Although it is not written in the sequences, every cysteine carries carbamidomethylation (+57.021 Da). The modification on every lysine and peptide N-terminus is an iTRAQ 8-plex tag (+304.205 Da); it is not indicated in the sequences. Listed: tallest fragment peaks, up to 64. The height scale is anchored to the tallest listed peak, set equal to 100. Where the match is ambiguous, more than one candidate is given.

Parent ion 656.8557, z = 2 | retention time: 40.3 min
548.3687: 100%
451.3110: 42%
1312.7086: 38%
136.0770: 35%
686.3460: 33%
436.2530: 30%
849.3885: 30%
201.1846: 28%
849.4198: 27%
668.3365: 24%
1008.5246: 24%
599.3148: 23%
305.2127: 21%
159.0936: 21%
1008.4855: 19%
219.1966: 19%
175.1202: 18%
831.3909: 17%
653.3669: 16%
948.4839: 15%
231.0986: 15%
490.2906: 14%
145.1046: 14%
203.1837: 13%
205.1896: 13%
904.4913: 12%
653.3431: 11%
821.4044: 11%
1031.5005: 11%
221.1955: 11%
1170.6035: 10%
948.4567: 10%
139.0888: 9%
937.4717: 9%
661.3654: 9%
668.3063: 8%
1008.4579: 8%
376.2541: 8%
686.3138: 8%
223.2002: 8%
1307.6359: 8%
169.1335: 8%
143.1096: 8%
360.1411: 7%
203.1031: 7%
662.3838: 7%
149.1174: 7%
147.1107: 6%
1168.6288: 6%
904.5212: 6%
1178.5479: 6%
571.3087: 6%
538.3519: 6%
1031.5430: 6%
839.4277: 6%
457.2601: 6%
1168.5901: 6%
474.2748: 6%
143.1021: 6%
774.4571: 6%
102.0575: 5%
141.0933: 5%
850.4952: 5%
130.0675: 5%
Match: ANYWWLR - 95%
PTMs: only the fixed ones; Precursor mass error: -4.8 ppm; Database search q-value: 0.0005; Protein: Bifunctional purine biosynthesis protein ATIC (ATIC, A0ABI7ZRX7); Protein's organism: Felis catus
Assigned peaks:
imm. Y: 136.08
imm. W: 159.09
y1: 175.12
whole tag: 305.21
b1: 376.25
y3-NH3: 457.26
y3: 474.27
b2: 490.29
b3: 653.37
b4: 839.43
y6: 937.47
b5-NH3: 1008.49
precursor: 1312.71

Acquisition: Organism: Felis catus. Recorded for this sample: time: 7 days post-infection. The peptides come from proteins digested with trypsin. Measurements were performed with TripleTOF 5600 as the instrument.